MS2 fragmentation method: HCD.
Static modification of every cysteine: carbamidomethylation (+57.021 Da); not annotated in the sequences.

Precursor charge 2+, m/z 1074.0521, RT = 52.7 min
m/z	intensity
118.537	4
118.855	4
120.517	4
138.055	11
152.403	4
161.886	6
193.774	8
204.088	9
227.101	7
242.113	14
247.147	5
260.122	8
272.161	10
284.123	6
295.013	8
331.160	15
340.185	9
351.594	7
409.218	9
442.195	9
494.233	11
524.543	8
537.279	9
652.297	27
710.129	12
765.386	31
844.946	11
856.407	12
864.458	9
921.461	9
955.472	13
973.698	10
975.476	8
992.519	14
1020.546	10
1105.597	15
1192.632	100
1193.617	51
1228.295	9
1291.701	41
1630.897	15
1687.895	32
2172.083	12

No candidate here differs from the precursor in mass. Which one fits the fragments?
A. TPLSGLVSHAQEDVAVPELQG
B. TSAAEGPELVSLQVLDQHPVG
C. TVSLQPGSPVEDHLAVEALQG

B

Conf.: secure
Peak annotations:
1192.632  y11
1291.701  y12
1687.895  y16
765.386  y7
652.297  y6
1630.897  y15
1105.597  y10
331.160  b4
992.519  y9
242.113  b3-H2O
955.472  b10
856.407  b9
494.233  internal LDQH
272.161  y3
537.279  y5
442.195  b5-H2O
864.458  y8
409.218  y4
340.185  internal PEL
975.476  y9-NH3
260.122  b3
227.101  internal PE
284.123  internal EGP